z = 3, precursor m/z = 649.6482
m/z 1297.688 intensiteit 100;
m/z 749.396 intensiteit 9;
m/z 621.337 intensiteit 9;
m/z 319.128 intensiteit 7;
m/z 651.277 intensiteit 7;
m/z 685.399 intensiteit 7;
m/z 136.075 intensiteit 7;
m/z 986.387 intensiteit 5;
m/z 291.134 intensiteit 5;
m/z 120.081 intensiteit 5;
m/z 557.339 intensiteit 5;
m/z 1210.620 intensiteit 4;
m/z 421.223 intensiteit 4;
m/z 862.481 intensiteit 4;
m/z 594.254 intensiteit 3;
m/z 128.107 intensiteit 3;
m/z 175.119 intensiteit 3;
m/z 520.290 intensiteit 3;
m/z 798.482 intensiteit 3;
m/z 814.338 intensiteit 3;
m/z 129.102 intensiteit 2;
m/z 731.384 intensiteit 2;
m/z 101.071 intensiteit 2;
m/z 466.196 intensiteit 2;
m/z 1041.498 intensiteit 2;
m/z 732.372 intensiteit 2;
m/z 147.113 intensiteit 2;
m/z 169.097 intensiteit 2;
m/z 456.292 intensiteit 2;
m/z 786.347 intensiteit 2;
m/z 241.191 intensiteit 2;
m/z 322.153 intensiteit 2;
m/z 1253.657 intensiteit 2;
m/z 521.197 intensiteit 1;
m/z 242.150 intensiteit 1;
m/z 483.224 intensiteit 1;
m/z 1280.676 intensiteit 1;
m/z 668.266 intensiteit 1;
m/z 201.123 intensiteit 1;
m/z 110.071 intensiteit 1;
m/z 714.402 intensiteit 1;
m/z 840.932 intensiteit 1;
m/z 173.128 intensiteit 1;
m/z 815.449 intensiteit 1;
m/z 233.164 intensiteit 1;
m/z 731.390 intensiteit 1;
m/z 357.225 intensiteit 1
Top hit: [Delta:H(2)C(2)]-EYFQGYGDVLQTVVM[Oxidation]R
Certainty: 90%
Mods: an acetaldehyde adduct on the N-terminus and oxidation on M15
Theoretical neutral mass: 1945.9244 Da
Intensity explained: 43%
Bond coverage: 13 of 15
Source protein: Heterogeneous nuclear ribonucleoprotein 1-like (LOC104215605, A0A1U7VBL5)
Protein positions: 24-39
Order not shown by the fragments: E1-Y2, G7-D8
Fragment matches: y1 at 175.119, y2 at 322.153, y3 at 421.223, y4 at 520.290, y5 at 621.337, y6 at 749.396, y7 at 862.481, b2 at 319.128, b3 at 466.196, b4 at 594.254, b5 at 651.277, b6 at 814.338, b8 at 986.387, y3-CH4SO at 357.225, y4-CH4SO at 456.292, y5-CH4SO at 557.339, y6-CH4SO at 685.399, y6-H2O at 731.390, y6-NH3 at 732.372, y7-CH4SO at 798.482, a2 at 291.134, a6 at 786.347, Q immonium at 101.071, F immonium at 120.081, Y immonium at 136.075

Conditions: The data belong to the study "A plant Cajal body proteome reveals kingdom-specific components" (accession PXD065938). The sample was sourced from Nicotiana benthamiana. Digest: trypsin. Peaks come from MaxQuant's processed lists, in which most multiply charged fragments are given as 1+.